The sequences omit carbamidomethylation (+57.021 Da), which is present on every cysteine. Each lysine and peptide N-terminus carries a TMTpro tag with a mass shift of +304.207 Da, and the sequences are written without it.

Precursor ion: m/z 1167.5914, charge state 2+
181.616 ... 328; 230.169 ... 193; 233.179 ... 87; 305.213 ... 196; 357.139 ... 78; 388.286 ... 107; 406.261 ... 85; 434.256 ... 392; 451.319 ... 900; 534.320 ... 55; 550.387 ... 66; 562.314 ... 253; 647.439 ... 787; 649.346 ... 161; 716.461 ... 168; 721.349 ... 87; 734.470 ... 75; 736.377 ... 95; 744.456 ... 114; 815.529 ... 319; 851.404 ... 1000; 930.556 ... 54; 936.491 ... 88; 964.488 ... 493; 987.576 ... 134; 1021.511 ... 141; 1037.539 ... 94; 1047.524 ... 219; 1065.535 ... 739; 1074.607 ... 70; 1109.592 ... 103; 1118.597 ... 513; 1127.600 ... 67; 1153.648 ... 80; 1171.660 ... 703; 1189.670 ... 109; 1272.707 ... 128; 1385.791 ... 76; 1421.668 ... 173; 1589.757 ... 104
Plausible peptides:
  EQSSDLTPSGDVS(ph)PVK (99%)
Formula: C84[13C]14H163N20[15N]4O38P
Monoisotopic mass: 2333.1649 Da
Precursor mass error: +1.4 ppm
Bonds covered: 11 of 15
Species: Homo sapiens
Observed mass: 2333.168 Da
Residues whose order the peaks leave open: P8-D11, V12-S13
Interpreted peaks: 451.319: y1 | 550.387: y2 | 647.439: y3 | 434.256: b1 | 562.314: b2 | 649.346: b3 | 736.377: b4 | 851.404: b5 | 964.488: b6 | 1065.535: b7 | 1421.668: b11 | 716.461: y4-H3PO4 | 815.529: y5-H3PO4 | 930.556: y6-H3PO4 | 987.576: y7-H3PO4 | 1074.607: y8-H3PO4 | 1171.660: y9-H3PO4 | 1272.707: y10-H3PO4 | 1385.791: y11-H3PO4 | 1047.524: b7-H2O | 1589.757: b13-H3PO4 | 406.261: a1 | 534.320: a2 | 936.491: a6 | 1037.539: a7 | 1118.597: prec-H3PO4(2+) | 357.139: int. PSGD | 305.213: tag ion

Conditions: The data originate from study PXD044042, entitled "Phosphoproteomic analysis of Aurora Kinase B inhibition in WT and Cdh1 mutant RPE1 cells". The sample is from Homo sapiens. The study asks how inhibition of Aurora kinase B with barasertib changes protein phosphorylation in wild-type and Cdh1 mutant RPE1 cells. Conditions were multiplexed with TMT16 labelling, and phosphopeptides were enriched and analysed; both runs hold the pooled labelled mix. Sample conditions: strain: RPE1; material: cells; tmt mix: wild type and Cdh1 mutant, barasertib and untreated. Digest: trypsin. Setup: Orbitrap Eclipse, HCD.